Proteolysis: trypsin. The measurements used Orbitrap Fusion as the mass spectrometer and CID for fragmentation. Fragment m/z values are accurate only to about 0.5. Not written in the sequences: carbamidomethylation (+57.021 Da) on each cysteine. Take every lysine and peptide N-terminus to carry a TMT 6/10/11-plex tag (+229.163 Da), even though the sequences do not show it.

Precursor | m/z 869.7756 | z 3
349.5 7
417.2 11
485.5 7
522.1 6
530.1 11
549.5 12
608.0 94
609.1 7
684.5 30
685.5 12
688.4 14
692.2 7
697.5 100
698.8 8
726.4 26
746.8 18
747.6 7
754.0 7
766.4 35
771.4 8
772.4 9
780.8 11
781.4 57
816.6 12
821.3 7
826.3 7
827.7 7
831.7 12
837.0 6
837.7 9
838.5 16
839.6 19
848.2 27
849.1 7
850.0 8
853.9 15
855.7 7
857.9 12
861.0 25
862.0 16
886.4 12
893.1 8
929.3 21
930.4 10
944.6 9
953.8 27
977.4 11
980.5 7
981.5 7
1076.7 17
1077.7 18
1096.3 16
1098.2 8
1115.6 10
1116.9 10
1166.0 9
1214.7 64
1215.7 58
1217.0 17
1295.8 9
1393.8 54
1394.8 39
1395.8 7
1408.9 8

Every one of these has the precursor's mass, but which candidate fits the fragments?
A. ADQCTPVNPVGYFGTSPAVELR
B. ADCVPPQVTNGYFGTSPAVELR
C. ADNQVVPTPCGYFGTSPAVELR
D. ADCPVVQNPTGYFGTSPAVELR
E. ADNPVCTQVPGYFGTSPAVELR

ADNPVCTQVPGYFGTSPAVELR, labeled E. Totals of matched b and y ions: 11 for A, 7 for B, 9 for C, 8 for D and 15 for E.

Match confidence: 99%
Peak identities: 417.2 = y3 | 608.0 = b9^2+ | 684.5 = y6 | 685.5 = y6 isotope | 688.4 = y13-H2O^2+ | 697.5 = y13^2+ | 726.4 = b5 | 746.8 = y14^2+ | 766.4 = b12^2+ | 855.7 = y8-NH3 | 886.4 = b6 | 1076.7 = y10 | 1096.3 = b19^2+ | 1115.6 = b8 | 1214.7 = b9 | 1215.7 = b9 isotope | 1393.8 = y13 | 1394.8 = y13 isotope